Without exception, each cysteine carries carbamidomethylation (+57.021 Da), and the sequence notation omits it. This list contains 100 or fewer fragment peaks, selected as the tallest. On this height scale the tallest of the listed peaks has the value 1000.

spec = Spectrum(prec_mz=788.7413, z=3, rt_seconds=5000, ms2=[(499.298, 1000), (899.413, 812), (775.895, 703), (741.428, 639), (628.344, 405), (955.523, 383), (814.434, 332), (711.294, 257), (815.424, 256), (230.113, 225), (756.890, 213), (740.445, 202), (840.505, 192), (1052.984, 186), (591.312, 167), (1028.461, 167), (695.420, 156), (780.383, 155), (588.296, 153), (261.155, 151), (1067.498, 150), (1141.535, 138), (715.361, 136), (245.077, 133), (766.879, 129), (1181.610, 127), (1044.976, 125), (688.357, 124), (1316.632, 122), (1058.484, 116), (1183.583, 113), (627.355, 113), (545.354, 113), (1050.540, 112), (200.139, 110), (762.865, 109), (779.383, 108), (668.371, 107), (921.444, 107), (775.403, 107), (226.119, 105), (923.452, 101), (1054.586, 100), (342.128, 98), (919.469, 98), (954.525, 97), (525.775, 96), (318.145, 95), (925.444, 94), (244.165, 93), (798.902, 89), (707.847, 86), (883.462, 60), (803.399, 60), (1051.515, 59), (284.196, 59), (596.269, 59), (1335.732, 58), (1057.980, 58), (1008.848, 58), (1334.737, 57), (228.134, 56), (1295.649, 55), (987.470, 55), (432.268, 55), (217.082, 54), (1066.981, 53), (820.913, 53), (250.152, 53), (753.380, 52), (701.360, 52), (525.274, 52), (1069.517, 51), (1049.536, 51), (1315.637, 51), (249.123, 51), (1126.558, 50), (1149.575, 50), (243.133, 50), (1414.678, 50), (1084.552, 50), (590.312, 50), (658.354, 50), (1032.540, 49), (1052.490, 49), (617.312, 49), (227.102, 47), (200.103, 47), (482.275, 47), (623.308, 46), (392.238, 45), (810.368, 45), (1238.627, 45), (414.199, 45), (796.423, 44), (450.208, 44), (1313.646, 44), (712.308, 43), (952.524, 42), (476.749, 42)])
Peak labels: y4 499.298, y4^2 250.152, y5 628.344, y6 741.428, y7 840.505, y8 955.523, y9 1084.552, y10 1181.610, y10^2 591.312, y11 1238.627, y12 1295.649, y15^2 775.895, b6 701.360, b7 814.434, b11 1126.558, b12 1183.583, b15^2 762.865, y4-NH3 482.275, y15-H2O^2 766.879, b7-H2O 796.423, b16-H2O^2 803.399, internal PED 342.128
Proposed peptides:
- VKEESQLPGTGGPEDVLQ[Deamidated]PVQR [high, 99%]
Mods: deamidation on Q18 | Formula: C101H166N28O37 | Theoretical neutral mass: 2363.1969 Da | Taxon: Homo sapiens | Stretches of unproven order: V1-Q6, P8-T10, P19-R22

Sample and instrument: organism=Homo sapiens. The sample: run type: fraction series; material: cell lysate tryptic digest; method: 2D SCX-RP UHPLC-MS/MS, long gradients; fraction: SCX 50 mM salt step. Peptides were produced with trypsin as the protease. The peptide ions were fragmented by HCD.